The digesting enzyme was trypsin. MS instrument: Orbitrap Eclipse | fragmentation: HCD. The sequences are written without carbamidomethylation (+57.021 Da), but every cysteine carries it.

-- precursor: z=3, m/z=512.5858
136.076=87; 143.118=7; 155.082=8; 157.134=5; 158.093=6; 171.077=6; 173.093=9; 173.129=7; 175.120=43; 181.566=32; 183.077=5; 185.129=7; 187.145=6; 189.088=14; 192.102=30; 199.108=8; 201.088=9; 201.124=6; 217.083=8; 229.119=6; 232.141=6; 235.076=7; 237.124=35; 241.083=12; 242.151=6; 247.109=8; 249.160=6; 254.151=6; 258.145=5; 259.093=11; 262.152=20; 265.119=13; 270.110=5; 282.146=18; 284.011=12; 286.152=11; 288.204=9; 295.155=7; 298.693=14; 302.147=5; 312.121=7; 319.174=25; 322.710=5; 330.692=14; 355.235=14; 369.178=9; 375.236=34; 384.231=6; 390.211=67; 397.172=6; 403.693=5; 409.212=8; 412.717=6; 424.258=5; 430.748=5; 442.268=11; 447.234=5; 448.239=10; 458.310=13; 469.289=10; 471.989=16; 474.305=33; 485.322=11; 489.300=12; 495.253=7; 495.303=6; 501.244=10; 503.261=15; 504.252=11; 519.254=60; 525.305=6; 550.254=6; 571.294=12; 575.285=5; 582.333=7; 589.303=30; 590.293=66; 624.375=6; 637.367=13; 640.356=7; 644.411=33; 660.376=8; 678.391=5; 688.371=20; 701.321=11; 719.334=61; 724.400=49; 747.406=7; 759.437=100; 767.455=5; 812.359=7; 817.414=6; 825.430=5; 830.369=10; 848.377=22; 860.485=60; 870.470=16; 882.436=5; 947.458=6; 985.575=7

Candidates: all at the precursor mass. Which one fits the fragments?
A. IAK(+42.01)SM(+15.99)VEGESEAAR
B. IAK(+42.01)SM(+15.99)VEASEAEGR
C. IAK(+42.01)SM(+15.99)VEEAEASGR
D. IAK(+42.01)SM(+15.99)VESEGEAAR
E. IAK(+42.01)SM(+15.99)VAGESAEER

C, that is, IAK(+42.01)SM(+15.99)VEEAEASGR. Match counts for b and y ions: 12 for A, 13 for B, 16 for C, 13 for D and 9 for E.

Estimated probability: 95%
Close rivals: (+42.01)-IAKSM(+15.99)VEEAEASGR 5%
Peaks accounted for (first sequence): {"143.118": "imm K(ac)", "157.134": "a2", "158.093": "y1-NH3", "175.120": "y1", "185.129": "b2", "232.141": "y2", "286.152": "b5-H2O^2", "295.155": "b5^2", "302.147": "y3-NH3", "319.174": "y3", "355.235": "b3", "390.211": "y4", "409.212": "b7^2", "424.258": "b4-H2O", "442.268": "b4", "501.244": "y5-H2O", "504.252": "internal K(+42.01)SM(+15.99)V", "519.254": "y5", "525.305": "b5-CH4SO", "571.294": "b5-H2O", "589.303": "b5", "590.293": "y6", "624.375": "b6-CH4SO", "660.376": "a6", "688.371": "b6", "701.321": "y7-H2O", "719.334": "y7", "817.414": "b7", "830.369": "y8-H2O", "848.377": "y8"}